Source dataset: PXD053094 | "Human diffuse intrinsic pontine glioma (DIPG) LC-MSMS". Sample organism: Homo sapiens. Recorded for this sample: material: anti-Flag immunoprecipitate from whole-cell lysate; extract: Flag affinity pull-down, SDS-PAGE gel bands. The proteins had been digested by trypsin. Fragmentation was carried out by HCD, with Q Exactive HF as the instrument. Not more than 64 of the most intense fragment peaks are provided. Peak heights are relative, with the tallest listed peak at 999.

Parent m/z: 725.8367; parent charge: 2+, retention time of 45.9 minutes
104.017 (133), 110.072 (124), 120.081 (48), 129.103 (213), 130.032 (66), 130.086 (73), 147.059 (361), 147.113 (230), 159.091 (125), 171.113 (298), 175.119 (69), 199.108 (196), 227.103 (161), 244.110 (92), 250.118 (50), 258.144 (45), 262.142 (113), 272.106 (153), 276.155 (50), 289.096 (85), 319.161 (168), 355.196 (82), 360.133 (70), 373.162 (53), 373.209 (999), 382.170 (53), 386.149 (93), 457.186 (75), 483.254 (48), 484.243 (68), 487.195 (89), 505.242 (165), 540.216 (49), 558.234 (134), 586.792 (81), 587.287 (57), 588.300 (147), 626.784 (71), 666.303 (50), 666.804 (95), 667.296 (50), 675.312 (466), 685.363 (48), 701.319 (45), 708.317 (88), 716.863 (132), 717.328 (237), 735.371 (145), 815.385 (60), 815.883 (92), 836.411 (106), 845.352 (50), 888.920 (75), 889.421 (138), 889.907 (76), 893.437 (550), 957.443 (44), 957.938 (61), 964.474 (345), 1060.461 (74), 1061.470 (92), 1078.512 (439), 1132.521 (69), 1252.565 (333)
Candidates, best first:
1. TPC[Propionamide]NAGTFSQPEK (very likely)
Calculated mass: 1449.6558 Da
Precursor error: +2.1 ppm
Intensity explained: 71%
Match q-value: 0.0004
Measured neutral mass: 1449.659 Da
Order not fixed by the main ion series: S9-Q10
Assignments: 147.113 (y1), 276.155 (y2), 373.209 (y3), 588.300 (y5), 735.371 (y6), 836.411 (y7), 893.437 (y8), 964.474 (y9), 1078.512 (y10), 1252.565 (y11), 626.784 (y11++), 675.312 (y12++), 199.108 (b2), 487.195 (b4), 558.234 (b5), 129.103 (y1-H2O), 130.086 (y1-NH3), 258.144 (y2-H2O), 355.196 (y3-H2O), 483.254 (y4-H2O), 484.243 (y4-NH3), 666.303 (y12-H2O++), 666.804 (y12-NH3++), 845.352 (b8-H2O), 1060.461 (b10-H2O), 171.113 (a2), 717.328 (precursor-NH3++), 227.103 (int PE), 244.110 (int PC[Propionamide]-CO), 272.106 (int PC[Propionamide]), 289.096 (int C[Propionamide]N), 360.133 (int C[Propionamide]NA), 386.149 (int PC[Propionamide]N), 457.186 (int PC[Propionamide]NA), 120.081 (Imm-F), 1061.470 (b10-H2O isotope)